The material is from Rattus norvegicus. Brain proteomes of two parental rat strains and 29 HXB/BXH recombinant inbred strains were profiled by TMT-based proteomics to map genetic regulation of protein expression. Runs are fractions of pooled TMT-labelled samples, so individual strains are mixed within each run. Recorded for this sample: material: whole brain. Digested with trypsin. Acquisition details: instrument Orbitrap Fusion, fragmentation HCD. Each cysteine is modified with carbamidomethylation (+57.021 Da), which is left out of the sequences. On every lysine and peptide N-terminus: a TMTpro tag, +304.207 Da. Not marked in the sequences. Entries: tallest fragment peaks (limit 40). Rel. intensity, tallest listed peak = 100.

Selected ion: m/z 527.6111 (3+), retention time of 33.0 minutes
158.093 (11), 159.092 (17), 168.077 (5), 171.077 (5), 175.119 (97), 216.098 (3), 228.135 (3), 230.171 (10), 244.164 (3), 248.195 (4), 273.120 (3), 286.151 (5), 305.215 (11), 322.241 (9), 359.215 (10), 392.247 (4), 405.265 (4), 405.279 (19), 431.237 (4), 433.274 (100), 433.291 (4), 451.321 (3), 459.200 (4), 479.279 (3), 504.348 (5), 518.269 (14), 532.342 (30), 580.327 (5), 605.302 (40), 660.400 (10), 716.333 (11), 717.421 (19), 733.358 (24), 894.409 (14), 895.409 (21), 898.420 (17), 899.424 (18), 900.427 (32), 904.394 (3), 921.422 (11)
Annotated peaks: 175.119 y1 +R, 431.237 y3 +QQ, 518.269 y4 +S, 605.302 y5 +S, 733.358 y6 +Q, 921.422 y8 +GM, 433.274 b1 +Q, 532.342 b2 +V, 660.400 b3 +Q, 717.421 b4 +G, 158.093 y1-NH3, 286.151 y2-NH3, 716.333 y6-NH3, 904.394 y8-NH3, 405.279 a1, 504.348 a2, 216.098 QS internal, 228.135 VQ internal, 305.215 tag ion
Hits:
- QVQGMQSSQQR 0.99
Chemical formula: C57[13C]7H110N20[15N]2O22S
Theoretical neutral mass: 1579.8061 Da
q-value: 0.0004
Neutral mass: 1579.811 Da
Order not shown by the fragments: none